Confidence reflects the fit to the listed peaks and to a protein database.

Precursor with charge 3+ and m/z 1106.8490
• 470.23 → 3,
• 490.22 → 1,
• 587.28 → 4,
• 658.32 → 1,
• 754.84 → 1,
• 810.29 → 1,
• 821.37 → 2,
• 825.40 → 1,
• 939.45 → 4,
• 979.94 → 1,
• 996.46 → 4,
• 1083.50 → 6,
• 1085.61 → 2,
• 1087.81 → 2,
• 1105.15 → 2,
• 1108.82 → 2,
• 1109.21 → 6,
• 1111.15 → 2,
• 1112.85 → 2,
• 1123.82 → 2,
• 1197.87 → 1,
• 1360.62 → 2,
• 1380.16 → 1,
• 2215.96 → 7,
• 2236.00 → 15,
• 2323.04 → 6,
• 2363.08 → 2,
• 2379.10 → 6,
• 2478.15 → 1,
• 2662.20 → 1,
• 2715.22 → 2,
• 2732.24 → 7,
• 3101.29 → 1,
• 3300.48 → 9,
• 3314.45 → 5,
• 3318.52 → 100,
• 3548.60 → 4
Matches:
1. NQDEINKNVM(ox)SAFGLTDDQVSGPPSAPAEDR (prob. 0.90)
Mass error: +4.4 ppm | Intensity explained: 73% | Cleavages seen: 9 of 30 | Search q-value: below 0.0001 | Taxon: Homo sapiens | Neutral mass: 3317.525 Da | Order not shown by the fragments: N1-N8, V9-A12, F13-L15, T16-V20, P23-S25, A28-R31
Fragment annotation: 470.23 y_9^2 | 490.22 y_4 | 587.28 y_5 | 658.32 y_6 | 821.37 y_16^2 | 939.45 y_9 | 979.94 y_19^2 | 996.46 y_10 | 1083.50 y_11 | 1360.62 b_12 | 2236.00 b_20 | 2323.04 b_21 | 2363.08 y_23 | 2715.22 b_26-NH3 | 2732.24 b_26 | 3318.52 p

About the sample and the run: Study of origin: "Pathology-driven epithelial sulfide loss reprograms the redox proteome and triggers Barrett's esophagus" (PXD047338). Species sampled: Homo sapiens. Recorded for this sample: material: esophageal biopsy. Protein digestion was performed with trypsin. Note that the instrument was timsTOF Pro 2.